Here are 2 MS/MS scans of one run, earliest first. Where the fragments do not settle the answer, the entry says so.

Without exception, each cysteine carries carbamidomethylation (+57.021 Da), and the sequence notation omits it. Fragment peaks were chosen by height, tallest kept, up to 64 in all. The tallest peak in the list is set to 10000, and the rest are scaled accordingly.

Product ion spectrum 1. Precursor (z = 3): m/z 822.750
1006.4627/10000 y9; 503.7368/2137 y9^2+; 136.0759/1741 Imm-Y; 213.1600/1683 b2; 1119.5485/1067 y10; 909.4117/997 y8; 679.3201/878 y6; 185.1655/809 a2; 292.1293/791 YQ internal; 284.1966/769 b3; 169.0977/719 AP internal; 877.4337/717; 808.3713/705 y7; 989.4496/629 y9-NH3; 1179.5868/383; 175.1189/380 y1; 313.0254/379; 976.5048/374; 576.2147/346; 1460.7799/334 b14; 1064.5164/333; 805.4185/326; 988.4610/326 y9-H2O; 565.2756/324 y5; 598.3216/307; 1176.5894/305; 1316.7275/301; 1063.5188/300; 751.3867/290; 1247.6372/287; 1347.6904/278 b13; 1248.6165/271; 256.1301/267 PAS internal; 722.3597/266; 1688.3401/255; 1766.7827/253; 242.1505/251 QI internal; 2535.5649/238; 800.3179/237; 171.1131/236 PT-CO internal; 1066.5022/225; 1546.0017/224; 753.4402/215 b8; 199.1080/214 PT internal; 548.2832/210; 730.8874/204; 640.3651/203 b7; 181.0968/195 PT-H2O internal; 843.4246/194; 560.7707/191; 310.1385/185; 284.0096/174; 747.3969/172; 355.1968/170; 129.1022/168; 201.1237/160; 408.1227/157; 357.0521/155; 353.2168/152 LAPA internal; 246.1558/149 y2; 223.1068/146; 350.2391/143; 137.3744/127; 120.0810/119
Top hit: VLAPASTLQ(+0.98)SSYQIPTENSMTAR (55%) / VLAPASTLQSSYQ(+0.98)IPTENSMTAR (40%)
Species: Homo sapiens
Observed mass: 2465.228 Da

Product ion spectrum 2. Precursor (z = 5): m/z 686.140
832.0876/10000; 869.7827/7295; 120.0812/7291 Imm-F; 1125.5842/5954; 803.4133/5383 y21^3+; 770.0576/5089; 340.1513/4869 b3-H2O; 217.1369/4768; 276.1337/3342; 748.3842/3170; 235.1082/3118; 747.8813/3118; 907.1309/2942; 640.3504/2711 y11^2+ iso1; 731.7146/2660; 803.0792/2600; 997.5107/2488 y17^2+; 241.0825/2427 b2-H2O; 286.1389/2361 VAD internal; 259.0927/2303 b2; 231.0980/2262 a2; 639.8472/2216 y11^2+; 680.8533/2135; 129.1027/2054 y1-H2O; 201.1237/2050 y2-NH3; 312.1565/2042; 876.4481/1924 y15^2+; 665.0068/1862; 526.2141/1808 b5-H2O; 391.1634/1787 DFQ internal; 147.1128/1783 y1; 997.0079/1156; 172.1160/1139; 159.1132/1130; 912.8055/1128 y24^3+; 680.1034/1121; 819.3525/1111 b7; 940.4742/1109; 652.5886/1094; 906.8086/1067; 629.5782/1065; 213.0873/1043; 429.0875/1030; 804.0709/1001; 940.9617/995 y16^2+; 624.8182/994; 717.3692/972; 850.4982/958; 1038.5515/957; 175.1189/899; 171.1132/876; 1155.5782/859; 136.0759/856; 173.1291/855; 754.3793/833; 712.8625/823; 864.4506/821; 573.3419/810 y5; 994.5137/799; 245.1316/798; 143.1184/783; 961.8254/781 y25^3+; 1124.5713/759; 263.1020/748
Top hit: EEVADFQLSVDSLLEKDN(+0.98)DHSRPDIQVQAK (65%) / EEVADFQLSVDSLLEKDNDHSRPDIQVQAK with an M+1 precursor (10%) / EEVADFQLSVDSLLEKDNDHSRPDIQ(+0.98)VQAK (5%) / EEVADFQLSVDSLLEKDNDHSRPDIQVQ(+0.98)AK (5%) / something else (15%)
Species: Homo sapiens
Observed mass: 3425.664 Da

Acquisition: This one is from Homo sapiens. Proteolysis: trypsin. Frag. method: HCD.